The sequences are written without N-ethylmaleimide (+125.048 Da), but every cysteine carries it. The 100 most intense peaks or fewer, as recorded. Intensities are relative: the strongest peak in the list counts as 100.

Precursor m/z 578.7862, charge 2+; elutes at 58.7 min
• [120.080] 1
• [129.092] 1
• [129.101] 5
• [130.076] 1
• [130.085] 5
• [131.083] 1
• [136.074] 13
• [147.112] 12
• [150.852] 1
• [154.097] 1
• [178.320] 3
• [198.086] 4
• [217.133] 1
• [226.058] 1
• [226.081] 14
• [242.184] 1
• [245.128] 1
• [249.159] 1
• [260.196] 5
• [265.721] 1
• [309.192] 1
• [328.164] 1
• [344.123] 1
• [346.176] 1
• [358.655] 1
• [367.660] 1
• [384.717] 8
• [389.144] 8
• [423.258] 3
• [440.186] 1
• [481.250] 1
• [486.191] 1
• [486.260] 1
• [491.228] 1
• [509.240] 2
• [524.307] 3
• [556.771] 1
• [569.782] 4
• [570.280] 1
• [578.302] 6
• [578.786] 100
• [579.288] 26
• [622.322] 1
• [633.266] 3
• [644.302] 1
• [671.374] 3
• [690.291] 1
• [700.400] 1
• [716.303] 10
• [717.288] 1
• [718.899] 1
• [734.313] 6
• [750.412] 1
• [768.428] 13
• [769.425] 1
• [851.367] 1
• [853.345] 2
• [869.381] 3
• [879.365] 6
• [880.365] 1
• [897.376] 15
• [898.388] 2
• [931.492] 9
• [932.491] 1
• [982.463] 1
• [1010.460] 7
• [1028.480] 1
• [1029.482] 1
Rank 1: QD[Dehydrated]YPFTYIK, probability 0.90
Molecular formula: C57H77N11O15; Calculated mass: 1155.5601 Da; Intensity explained: 90%; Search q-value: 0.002; From protein: Acetolactate synthase (FGENESH: predicted gene_7.528, A0A0K3CI38); Position in protein: 474-482; Measured neutral mass: 1155.558 Da
Peak identities: p(2+) = 578.786; p(2+) isotope = 579.288; b_7 = 897.376; b_2 = 226.081; Imm-Y = 136.074; y_6 = 768.428; y_1 = 147.112; b_6-H2O = 716.303; y_7 = 931.492; b_3 = 389.144; y_6(2+) = 384.717; b_8 = 1010.460; b_6 = 734.313; b_7-H2O = 879.365; y_1-NH3 = 130.085; y_2 = 260.196; y_1-H2O = 129.101; a_2 = 198.086; p-H2O(2+) = 569.782; y_4 = 524.307; y_5 = 671.374; y_3 = 423.258; a_7 = 869.381; b_5 = 633.266; int(YPFT) = 509.240; b_7-H2O isotope = 880.365; Imm-F = 120.080; a_8 = 982.463; p-H2O(2+) isotope = 570.280; int(PF-CO) = 217.133; int(PFT-H2O) = 328.164; y_7 isotope = 932.491; int(PFT) = 346.176; y_6-H2O = 750.412; int(PFTYI) = 622.322; b_6-NH3 = 717.288; y_6 isotope = 769.425; y_2-H2O = 242.184; int(PF) = 245.128

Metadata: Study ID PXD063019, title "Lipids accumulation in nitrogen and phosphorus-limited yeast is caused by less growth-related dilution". Organisms in this study: Yarrowia lipolytica and Rhodotorula toruloides. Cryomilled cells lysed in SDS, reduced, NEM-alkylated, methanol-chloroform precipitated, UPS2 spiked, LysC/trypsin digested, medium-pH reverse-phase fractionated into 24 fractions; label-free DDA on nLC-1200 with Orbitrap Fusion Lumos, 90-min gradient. Sample details: strain: IFO0880; material: cells; method: label-free data-dependent acquisition, Orbitrap Fusion Lumos. Proteins were cut into peptides with trypsin. Method used for fragmentation: HCD.